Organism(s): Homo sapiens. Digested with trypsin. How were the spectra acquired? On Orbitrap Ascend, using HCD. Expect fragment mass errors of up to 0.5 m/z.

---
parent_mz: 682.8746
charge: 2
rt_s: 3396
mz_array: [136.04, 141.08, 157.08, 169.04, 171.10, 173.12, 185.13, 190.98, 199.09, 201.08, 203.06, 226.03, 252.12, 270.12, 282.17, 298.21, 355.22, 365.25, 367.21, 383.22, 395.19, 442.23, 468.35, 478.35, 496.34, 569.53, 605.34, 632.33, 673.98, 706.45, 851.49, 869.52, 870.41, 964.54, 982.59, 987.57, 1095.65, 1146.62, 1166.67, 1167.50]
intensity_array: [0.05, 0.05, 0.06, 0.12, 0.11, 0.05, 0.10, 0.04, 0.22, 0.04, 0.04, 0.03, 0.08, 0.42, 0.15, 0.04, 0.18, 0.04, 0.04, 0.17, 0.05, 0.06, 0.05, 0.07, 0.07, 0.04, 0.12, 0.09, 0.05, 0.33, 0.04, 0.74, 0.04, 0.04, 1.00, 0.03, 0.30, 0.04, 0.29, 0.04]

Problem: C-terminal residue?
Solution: Arginine (R).

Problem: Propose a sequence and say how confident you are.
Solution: {"TPAILYTYSGLR(+10.01)": "99%"}

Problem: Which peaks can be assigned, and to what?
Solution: 185.13 -> y1; 298.21 -> y2; 355.22 -> y3; 442.23 -> y4; 605.34 -> y5; 706.45 -> y6; 869.52 -> y7; 982.59 -> y8; 1095.65 -> y9; 1166.67 -> y10; 632.33 -> y11^2; 199.09 -> b2; 270.12 -> b3; 383.22 -> b4; 496.34 -> b5; 851.49 -> y7-H2O; 964.54 -> y8-H2O; 252.12 -> b3-H2O; 365.25 -> b4-H2O; 478.35 -> b5-H2O; 171.10 -> a2; 468.35 -> a5; 673.98 -> precursor-H2O^2; 136.04 -> immonium Y; 870.41 -> y7 iso1; 1167.50 -> y10 iso1

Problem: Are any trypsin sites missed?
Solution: No.

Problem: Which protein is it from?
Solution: Cleavage and polyadenylation specificity factor subunit 7 (CPSF7, Q8N684), residues 67 to 78.